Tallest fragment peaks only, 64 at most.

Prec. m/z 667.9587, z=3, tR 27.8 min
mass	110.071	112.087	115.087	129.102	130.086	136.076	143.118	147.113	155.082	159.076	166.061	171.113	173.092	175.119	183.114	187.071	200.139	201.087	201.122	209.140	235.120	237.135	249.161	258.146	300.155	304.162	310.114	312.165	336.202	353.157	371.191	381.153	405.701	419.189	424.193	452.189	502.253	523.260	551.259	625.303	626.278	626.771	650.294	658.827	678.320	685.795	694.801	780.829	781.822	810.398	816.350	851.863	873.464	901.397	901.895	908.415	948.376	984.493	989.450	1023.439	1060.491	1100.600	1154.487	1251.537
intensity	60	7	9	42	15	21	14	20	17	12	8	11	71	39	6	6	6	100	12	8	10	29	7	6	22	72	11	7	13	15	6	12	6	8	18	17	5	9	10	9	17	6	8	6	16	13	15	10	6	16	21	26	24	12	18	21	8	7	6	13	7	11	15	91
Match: AEVAAGDHPMDTEMKDER
How sure: secure, 99%
Runners-up: none found
Theoretical neutral mass: 2000.8568 Da; Precursor error: -1.3 ppm; Bonds covered: 13 of 17; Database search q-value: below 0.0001; Source protein: Peptidyl-prolyl cis-trans isomerase FKBP4 (FKBP4, P27124); Residues: 427-444; Organism: Oryctolagus cuniculus; Neutral mass: 2000.854 Da; Stretches of unproven order: A1-E2, G6-D7, T12-E13, M14-K15
Peaks accounted for:
y1 175.12
y2 304.16
y3 419.19
y5 678.32
y7 908.42
y8 1023.44
y9 1154.49
y10 1251.54
y10^2 626.28
y11^2 694.80
y13^2 780.83
y14^2 816.35
y15^2 851.86
y16^2 901.40
b2 201.09
b3 300.16
b4 371.19
y11-H2O^2 685.80
a2 173.09
VA-CO internal 143.12
VA internal 171.11
HP internal 235.12
GDH internal 310.11
AGDH internal 381.15
imm(H) 110.07
imm(R-NH3) 112.09
y16^2+i 901.90

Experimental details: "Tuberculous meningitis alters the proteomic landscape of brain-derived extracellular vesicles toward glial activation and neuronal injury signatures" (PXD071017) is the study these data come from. The sample derives from Oryctolagus cuniculus. Sample conditions: material: brain-derived extracellular vesicles. The protease used was trypsin. Which instrument? Orbitrap Exploris 240.